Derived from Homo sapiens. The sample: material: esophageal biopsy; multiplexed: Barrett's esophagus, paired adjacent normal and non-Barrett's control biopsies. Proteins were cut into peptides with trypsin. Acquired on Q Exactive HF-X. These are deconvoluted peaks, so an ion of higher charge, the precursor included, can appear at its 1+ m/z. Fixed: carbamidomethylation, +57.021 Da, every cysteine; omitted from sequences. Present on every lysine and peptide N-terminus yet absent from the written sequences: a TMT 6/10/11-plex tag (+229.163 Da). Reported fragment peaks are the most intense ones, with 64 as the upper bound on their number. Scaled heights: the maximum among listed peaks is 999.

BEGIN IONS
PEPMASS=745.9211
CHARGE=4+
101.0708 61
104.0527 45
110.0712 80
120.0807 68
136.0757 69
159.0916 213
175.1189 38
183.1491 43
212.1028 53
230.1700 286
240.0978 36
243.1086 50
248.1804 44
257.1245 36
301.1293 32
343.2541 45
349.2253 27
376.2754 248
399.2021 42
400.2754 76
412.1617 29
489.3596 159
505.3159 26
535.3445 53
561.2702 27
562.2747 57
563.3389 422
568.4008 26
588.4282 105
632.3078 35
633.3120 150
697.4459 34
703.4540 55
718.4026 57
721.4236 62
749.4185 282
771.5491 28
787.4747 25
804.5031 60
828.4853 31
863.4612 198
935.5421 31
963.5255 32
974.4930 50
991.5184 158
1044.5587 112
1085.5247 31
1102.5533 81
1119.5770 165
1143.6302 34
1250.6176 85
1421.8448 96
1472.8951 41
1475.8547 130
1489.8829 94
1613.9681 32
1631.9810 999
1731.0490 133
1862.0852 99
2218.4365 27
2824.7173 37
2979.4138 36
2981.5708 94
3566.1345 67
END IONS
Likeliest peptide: LGYWNQQMVPIKEMTDVLK
Confidence: 0.99
PTMs: only the fixed ones
Calculated monoisotopic mass: 2979.6534 Da
Precursor mass error: +0.6 ppm
Explained intensity: 75%
Organism: Homo sapiens
Observed mass: 2979.655 Da
Peak annotations:
- 376.2754: y1
- 489.3596: y2
- 588.4282: y3
- 703.4540: y4
- 804.5031: y5
- 935.5421: y6
- 1421.8448: y8
- 1631.9810: y10
- 1731.0490: y11
- 1862.0852: y12
- 343.2541: b1
- 400.2754: b2
- 563.3389: b3
- 749.4185: b4
- 863.4612: b5
- 991.5184: b6
- 1119.5770: b7
- 1250.6176: b8
- 787.4747: y5-NH3
- 1613.9681: y10-H2O
- 974.4930: b6-NH3
- 1102.5533: b7-NH3
- 535.3445: a3
- 721.4236: a4
- 963.5255: a6
- 243.1086: internal NQ
- 257.1245: internal QQ
- 301.1293: internal WN
- 568.4008: internal PIK
- 697.4459: internal PIKE
- 828.4853: internal PIKEM
- 101.0708: imm Q
- 104.0527: imm M
- 136.0757: imm Y
- 159.0916: imm W
- 230.1700: cleaved tag